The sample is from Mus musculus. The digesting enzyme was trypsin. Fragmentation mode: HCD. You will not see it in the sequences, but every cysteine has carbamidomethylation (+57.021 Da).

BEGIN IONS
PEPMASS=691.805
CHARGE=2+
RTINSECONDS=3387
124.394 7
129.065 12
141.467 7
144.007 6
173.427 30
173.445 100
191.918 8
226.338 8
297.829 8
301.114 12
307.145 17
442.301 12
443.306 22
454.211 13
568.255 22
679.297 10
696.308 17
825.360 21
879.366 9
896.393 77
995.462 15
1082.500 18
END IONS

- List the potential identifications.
  GAGDSVAEQNFCK (99%)

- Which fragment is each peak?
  [(129.065, "b2"), (301.114, "b4"), (307.145, "y2"), (454.211, "y3"), (568.255, "y4"), (679.297, "y5-NH3"), (696.308, "y5"), (825.360, "y6"), (879.366, "y7-NH3"), (896.393, "y7"), (995.462, "y8"), (1082.500, "y9")]

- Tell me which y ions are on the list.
  y2, y3, y4, y5, y6, y7, y8 and y9.

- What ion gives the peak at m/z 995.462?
  The ion at m/z 995.462 is y8, corresponding to the last 8 residues (VAEQNFCK), charge 1+.

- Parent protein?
  Protein hinderin (Kiaa1328, Q6NZK5), residues 70 to 82; it is shared, with other genes numbering 1.

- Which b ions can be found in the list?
  b2 and b4.